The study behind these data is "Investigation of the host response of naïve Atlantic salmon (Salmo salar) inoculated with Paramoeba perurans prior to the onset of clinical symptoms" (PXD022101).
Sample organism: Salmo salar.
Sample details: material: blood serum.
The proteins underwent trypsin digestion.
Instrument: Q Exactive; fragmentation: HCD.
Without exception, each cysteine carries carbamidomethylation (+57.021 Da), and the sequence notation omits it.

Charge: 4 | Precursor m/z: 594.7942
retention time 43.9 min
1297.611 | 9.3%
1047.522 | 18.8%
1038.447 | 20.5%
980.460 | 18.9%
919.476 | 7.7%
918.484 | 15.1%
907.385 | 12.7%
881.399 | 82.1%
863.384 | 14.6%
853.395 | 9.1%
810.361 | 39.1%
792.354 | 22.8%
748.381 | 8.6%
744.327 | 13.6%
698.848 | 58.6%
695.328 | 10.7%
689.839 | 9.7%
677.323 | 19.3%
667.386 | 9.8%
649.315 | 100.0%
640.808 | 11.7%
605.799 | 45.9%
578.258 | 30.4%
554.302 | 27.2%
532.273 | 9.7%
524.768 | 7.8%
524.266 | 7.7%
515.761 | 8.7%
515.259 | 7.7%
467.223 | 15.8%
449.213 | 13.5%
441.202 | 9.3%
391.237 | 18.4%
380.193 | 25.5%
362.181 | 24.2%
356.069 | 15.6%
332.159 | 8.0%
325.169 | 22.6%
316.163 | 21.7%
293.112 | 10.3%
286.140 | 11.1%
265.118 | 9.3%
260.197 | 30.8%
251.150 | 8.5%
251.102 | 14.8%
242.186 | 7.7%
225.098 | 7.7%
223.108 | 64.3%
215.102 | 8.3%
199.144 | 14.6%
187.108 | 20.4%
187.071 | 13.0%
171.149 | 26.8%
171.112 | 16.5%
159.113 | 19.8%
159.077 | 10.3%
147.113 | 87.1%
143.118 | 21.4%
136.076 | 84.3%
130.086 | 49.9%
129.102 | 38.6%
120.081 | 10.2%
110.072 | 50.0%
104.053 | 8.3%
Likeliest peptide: ELHSEVDAVVSYENHLYMIK - 75%
Precursor neutral mass: 2375.148 Da
Peaks accounted for: 649.32 y10 2+; 147.11 y1; 136.08 immonium Y; 881.40 b8; 223.11 internal SY-CO; 698.85 y11 2+; 110.07 immonium H; 130.09 y1-NH3; 605.80 y9 2+; 810.36 b7; 129.10 y1-H2O; 260.20 y2; 578.26 b5-H2O; 554.30 y4; 171.15 internal VV-CO; 380.19 b3; 362.18 b3-H2O; 792.35 b7-H2O; 143.12 internal AV-CO; 187.11 internal VS; 159.11 internal VS-CO; 677.32 b6-H2O; 980.46 b9; 1047.52 y8; 391.24 y3; 171.11 internal AV; 467.22 b4; 918.48 y7; 251.10 internal SY; 199.14 internal VV; 863.38 b8-H2O; 449.21 b4-H2O; 187.07 internal DA; 640.81 y10-NH3 2+; 286.14 internal VDA; 695.33 b6; 159.08 internal DA-CO; 293.11 internal YE; 667.39 y5; 689.84 y11-H2O 2+; 1297.61 y10; 441.20 b8 2+; 265.12 internal YE-CO; 515.76 y8-H2O 2+ iso1; 748.38 y12 2+; 251.15 internal LH; 104.05 immonium M; 215.10 internal VD; 524.77 y8 2+ iso1; 524.27 y8 2+; 242.19 y2-H2O; 515.26 y8-H2O 2+; 225.10 internal HS